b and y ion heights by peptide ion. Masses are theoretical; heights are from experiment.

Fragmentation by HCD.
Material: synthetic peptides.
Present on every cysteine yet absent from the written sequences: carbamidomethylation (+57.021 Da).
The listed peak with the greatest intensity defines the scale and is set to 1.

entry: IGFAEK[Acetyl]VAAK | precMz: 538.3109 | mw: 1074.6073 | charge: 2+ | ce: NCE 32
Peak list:
147.113 = 0.080 y1;
171.113 = 0.220 b2;
218.150 = 0.110 y2;
289.187 = 0.190 y3;
318.181 = 0.150 b3;
344.205 = 0.020 y6^2;
379.724 = 0.060 y7^2;
388.255 = 0.140 y4;
389.218 = 0.020 b4;
453.258 = 0.210 y8^2;
481.769 = 0.020 y9^2;
518.261 = 0.040 b5;
558.361 = 0.240 y5;
687.404 = 0.550 y6;
758.441 = 0.820 y7;
787.435 = 0.010 b7;
905.509 = 0.320 y8;
962.531 = 1.000 y9
$$$$

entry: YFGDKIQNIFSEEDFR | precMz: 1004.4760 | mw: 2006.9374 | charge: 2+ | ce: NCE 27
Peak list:
175.119 = 0.080 y1;
311.139 = 0.130 b2;
322.187 = 1.000 y2;
368.160 = 0.050 b3;
437.214 = 0.100 y3;
483.187 = 0.200 b4;
566.257 = 0.120 y4;
611.282 = 0.230 b5;
695.299 = 0.080 y5;
724.366 = 0.490 b6;
763.386 = 0.360 y12^2;
782.332 = 0.310 y6;
820.899 = 0.110 y13^2;
849.410 = 0.480 y14^2;
852.425 = 0.220 b7;
922.944 = 0.190 y15^2;
929.400 = 0.640 y7;
966.468 = 0.100 b8;
1042.484 = 0.210 y8;
1079.552 = 0.210 b9;
1156.527 = 0.390 y9;
1226.620 = 0.090 b10;
1284.585 = 0.690 y10;
1313.652 = 0.030 b11;
1397.670 = 0.400 y11;
1442.695 = 0.040 b12;
1525.765 = 0.040 y12;
1571.738 = 0.030 b13;
1686.765 = 0.250 b14;
1697.813 = 0.050 y14;
1833.833 = 0.010 b15
$$$$

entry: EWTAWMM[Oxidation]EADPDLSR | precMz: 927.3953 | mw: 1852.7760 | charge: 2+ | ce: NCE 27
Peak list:
175.119 = 0.080 y1;
262.151 = 0.120 y2;
316.129 = 0.100 b2;
375.235 = 0.090 y3;
417.177 = 0.120 b3;
488.214 = 0.120 b4;
587.315 = 1.000 y5;
674.293 = 0.130 b5;
683.792 = 0.170 y11^2;
702.342 = 0.300 y6;
719.310 = 0.030 y12^2;
769.834 = 0.070 y13^2;
773.379 = 0.250 y7;
805.334 = 0.090 b6;
902.421 = 0.310 y8;
952.369 = 0.070 b7;
1049.457 = 0.450 y9;
1152.449 = 0.030 b9;
1180.497 = 0.610 y10;
1267.476 = 0.050 b10;
1366.577 = 0.310 y11;
1437.614 = 0.110 y12;
1538.661 = 0.070 y13
$$$$

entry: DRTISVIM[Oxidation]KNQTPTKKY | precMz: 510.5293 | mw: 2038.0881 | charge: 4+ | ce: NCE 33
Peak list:
182.081 = 0.825 y1;
272.135 = 0.050 b2;
287.153 = 0.175 b5^2;
310.176 = 0.325 y2;
318.689 = 0.250 y5^2;
369.213 = 0.025 y6^2;
373.183 = 0.225 b3;
393.229 = 0.025 b7^2;
438.271 = 0.125 y3;
456.583 = 0.100 y11^3;
486.267 = 0.375 b4;
489.606 = 0.050 y12^3;
539.319 = 0.150 y4;
554.311 = 0.150 y9^2;
573.299 = 0.950 b5;
587.816 = 0.150 b10^2;
620.012 = 0.050 b16^3;
627.829 = 0.400 y10^2;
636.372 = 0.675 y5;
672.367 = 1.000 b6;
684.371 = 0.350 y11^2;
733.905 = 0.050 y12^2;
737.419 = 0.150 y6;
785.452 = 0.150 b7;
979.521 = 0.050 y8
$$$$

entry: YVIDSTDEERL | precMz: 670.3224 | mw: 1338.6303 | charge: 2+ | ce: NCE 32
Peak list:
263.139 = 0.470 b2;
288.203 = 0.040 y2;
376.223 = 0.020 b3;
417.246 = 0.060 y3;
491.250 = 0.020 b4;
539.257 = 0.020 y9^2;
546.288 = 0.110 y4;
661.315 = 0.090 y5;
762.363 = 0.120 y6;
849.395 = 0.450 y7;
964.422 = 0.760 y8;
1077.506 = 1.000 y9;
1176.574 = 0.070 y10
$$$$

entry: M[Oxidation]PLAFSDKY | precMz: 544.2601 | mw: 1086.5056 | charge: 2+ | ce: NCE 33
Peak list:
182.081 = 1.000 y1;
245.095 = 0.676 b2;
310.176 = 0.544 y2;
358.180 = 0.882 b3;
425.203 = 0.235 y3;
429.217 = 0.382 b4;
453.723 = 0.074 b8^2;
470.742 = 0.250 y8^2;
576.285 = 0.177 b5;
659.304 = 0.632 y5;
663.317 = 0.088 b6;
730.341 = 0.882 y6;
778.344 = 0.132 b7;
843.425 = 0.456 y7;
940.477 = 0.353 y8
$$$$

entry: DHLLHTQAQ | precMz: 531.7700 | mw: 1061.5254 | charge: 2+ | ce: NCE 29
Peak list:
147.076 = 1.000 y1;
218.114 = 0.300 y2;
240.134 = 0.020 b4^2;
253.093 = 0.540 b2;
308.664 = 0.030 b5^2;
359.188 = 0.030 b6^2;
366.177 = 0.200 b3;
423.217 = 0.420 b7^2;
447.220 = 0.050 y4;
458.735 = 0.380 b8^2;
474.257 = 0.090 y8^2;
479.261 = 0.130 b4;
584.279 = 0.100 y5;
616.320 = 0.120 b5;
697.363 = 0.130 y6;
717.368 = 0.090 b6;
810.447 = 0.180 y7;
845.426 = 0.140 b7;
916.464 = 0.230 b8
$$$$

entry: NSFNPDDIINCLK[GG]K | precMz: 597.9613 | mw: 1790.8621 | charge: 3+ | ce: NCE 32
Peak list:
147.113 = 0.190 y1;
202.082 = 0.240 b2;
349.151 = 0.190 b3;
388.708 = 0.030 y5^2;
389.251 = 0.290 y2;
445.250 = 0.050 y6^2;
463.194 = 0.150 b4;
501.792 = 0.030 y7^2;
502.335 = 0.200 y3;
616.819 = 0.020 y9^2;
662.365 = 0.310 y4;
665.345 = 0.640 y10^2;
722.367 = 0.090 y11^2;
776.408 = 1.000 y5;
790.300 = 0.150 b7;
889.492 = 0.460 y6;
903.384 = 0.110 b8;
1002.576 = 0.090 y7;
1117.603 = 0.120 y8;
1232.630 = 0.100 y9;
1329.683 = 0.120 y10
$$$$

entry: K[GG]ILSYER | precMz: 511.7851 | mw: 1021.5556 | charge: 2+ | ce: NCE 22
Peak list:
175.119 = 0.100 y1;
304.162 = 0.070 y2;
356.229 = 0.550 b2;
467.225 = 0.100 y3;
469.313 = 0.290 b3;
554.257 = 0.510 y4;
556.345 = 0.040 b4;
667.341 = 1.000 y5;
719.409 = 0.020 b5;
780.425 = 0.080 y6;
848.451 = 0.030 b6
$$$$